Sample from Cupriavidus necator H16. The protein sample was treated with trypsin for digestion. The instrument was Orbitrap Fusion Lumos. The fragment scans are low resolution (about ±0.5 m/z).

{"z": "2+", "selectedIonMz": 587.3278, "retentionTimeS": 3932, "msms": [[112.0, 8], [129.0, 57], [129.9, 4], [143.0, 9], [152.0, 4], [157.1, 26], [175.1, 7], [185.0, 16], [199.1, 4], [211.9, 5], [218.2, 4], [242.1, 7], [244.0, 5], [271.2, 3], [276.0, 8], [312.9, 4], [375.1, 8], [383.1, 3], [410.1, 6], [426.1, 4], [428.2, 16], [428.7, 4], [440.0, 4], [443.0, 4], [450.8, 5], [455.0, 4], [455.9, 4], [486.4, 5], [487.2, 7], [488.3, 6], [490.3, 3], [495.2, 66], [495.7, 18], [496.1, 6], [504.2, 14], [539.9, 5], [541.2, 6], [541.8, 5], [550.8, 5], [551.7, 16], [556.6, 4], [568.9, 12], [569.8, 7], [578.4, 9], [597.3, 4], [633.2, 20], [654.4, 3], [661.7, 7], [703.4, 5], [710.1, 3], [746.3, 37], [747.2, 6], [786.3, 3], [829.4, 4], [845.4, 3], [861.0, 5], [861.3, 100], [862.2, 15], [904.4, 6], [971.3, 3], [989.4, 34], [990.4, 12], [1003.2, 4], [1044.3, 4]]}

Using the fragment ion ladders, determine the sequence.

From precursor m/z 587.3278 and charge 2+, the neutral mass comes to 1172.641 Da.

Starting from water plus a proton (19.018), the y series reads from the C-terminus:
y1 175.1: +156.1 = R
y2 276.0: +100.9 = T
y3 375.1: +99.1 = V
y4 504.2: +129.1 = E
y5 633.2: +129.0 = E
y6 746.3: +113.1 = L/I
y7 861.3: +115.0 = D
y8 989.4: +128.1 = K/Q
MH+ exceeds the last y ion by 184.2, corresponding to a gap, perhaps A + L/I, or P + S

b series read N-terminus first; origin at a proton (1.007):
b2 185.0: +184.0 = a gap, perhaps A + L/I, or P + S
b4 428.2: +243.2 = a gap, perhaps D + K/Q, or E + N, or G + W, or R + S
b5 541.2: +113.0 = L/I

These singly charged ions give only part of the sequence: [184.0](K/Q)DLEEVTR. Mass does not tell L from I, so L stands for either.

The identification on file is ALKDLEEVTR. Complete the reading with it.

AL accounts for the 184.0 gap (calc. 184.121).
Total: 1172.640 Da calculated, 1172.641 Da from the precursor.

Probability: 0.99
Peak annotations:
y1 175.1
y2 276.0
y3 375.1
y4 504.2
y5 633.2
y6 746.3
y7 861.3
y8 989.4
y8 2+ 495.2
y9 2+ 551.7
b2 185.0
b4 428.2
b5 541.2
y4-NH3 487.2
b4-H2O 410.1
a2 or y1-H2O 157.1
precursor-H2O 2+ 578.4
y6 iso1 747.2
y7 iso1 862.2
y8 iso1 990.4